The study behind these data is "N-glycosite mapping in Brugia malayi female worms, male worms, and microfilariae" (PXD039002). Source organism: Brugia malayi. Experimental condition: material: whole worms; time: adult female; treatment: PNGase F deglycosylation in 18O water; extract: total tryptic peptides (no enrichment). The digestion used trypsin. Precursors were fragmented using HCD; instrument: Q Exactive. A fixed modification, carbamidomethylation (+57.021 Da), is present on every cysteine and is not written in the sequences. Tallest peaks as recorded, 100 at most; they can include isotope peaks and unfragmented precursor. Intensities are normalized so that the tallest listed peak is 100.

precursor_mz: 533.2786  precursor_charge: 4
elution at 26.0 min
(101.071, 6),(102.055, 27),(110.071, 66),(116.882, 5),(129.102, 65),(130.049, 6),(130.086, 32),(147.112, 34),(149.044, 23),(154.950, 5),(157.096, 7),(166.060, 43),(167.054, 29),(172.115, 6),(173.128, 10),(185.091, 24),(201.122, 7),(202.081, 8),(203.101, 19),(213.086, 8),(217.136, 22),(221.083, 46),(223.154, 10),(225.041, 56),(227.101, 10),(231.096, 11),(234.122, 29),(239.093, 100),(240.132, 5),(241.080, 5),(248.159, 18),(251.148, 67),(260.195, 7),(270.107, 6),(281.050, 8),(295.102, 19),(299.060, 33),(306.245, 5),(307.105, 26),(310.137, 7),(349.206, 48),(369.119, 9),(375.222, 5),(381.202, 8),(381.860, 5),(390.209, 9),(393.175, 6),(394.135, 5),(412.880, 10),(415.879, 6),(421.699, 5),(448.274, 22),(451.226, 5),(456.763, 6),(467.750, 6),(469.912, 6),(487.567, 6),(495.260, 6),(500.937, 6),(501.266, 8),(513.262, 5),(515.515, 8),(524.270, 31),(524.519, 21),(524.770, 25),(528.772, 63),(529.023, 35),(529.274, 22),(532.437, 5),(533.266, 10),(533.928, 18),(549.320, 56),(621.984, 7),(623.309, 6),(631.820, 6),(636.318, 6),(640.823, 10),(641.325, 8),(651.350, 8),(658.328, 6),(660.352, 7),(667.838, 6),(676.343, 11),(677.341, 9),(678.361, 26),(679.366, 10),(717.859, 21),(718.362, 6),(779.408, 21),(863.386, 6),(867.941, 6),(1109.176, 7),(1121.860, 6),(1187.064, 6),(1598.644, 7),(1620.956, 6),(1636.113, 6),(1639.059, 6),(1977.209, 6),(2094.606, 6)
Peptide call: LHKEDKPETTTATETVTTK [high, 99%]
Modifications: none | Precursor error: +0.0 ppm | Cleavages seen: 10 of 18 | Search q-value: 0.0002 | Species: Brugia malayi | Order not shown by the fragments: L1-H2, K3-D5, K6-T11
Peaks accounted for: 102.06 (immonium E) | 110.07 (immonium H) | 129.10 (y(1)-H2O) | 130.09 (y(1)-NH3) | 147.11 (y(1)) | 223.15 (a(2)) | 248.16 (y(2)) | 251.15 (b(2)) | 349.21 (y(3)) | 381.20 (y(7)-H2O 2+) | 390.21 (y(7) 2+) | 448.27 (y(4)) | 451.23 (b(12) 3+) | 501.27 (int(KEDK)) | 528.77 (prec-H2O 4+) | 529.02 (prec-NH3 4+) | 529.27 (prec-NH3 4+ isotope) | 549.32 (y(5)) | 623.31 (b(5)) | 631.82 (b(11)-H2O 2+) | 640.82 (b(11) 2+) | 641.33 (b(11) 2+ isotope) | 660.35 (y(6)-H2O) | 676.34 (b(12) 2+) | 678.36 (y(6)) | 679.37 (y(6) isotope) | 717.86 (b(13)-H2O 2+) | 718.36 (b(13)-H2O 2+ isotope) | 779.41 (y(7))